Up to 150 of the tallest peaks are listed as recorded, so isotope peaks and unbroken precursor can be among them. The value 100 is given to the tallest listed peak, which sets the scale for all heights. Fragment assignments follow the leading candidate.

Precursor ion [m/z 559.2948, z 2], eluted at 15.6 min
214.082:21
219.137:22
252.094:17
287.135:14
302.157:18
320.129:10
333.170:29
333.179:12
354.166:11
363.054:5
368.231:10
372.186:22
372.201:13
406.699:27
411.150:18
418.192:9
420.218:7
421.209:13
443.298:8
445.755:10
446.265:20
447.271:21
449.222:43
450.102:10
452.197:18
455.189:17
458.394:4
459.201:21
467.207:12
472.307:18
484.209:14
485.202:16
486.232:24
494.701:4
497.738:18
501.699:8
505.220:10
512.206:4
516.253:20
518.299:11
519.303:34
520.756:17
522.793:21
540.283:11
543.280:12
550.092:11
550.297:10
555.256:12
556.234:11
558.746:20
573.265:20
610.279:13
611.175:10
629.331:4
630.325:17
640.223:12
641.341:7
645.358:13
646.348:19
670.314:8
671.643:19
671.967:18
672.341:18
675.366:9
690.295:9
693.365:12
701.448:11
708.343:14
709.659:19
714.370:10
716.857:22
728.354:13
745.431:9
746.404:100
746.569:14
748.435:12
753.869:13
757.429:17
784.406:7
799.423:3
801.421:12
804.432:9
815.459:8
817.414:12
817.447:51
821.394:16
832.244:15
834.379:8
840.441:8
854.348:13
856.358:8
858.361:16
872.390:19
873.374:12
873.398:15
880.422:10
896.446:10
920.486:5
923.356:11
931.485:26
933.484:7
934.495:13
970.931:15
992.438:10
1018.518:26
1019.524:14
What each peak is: {"333.18": "y3", "446.27": "y4", "645.36": "y6", "746.40": "y7", "817.45": "y8", "931.49": "y9", "1018.52": "y10", "372.19": "b4", "672.34": "b7", "799.42": "y8-H2O", "896.45": "b9-H2O", "550.30": "parent-H2O++", "1019.52": "y10 M+1"}
Ranking:
* VSNATQAIQ[Deamidated]GK (0.95)
Modifications: deamidation on Q9 | Elemental formula: C46H80N14O18 | Mass error: -2.2 ppm | Matched intensity: 20% | Cleavages seen: 7 of 10 | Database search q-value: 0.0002

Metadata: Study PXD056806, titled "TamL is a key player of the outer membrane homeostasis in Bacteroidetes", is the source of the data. Biological source: Flavobacterium johnsoniae. Sample details: medium: CYE medium. Digestion of the proteins employed trypsin. Measured on timsTOF Pro.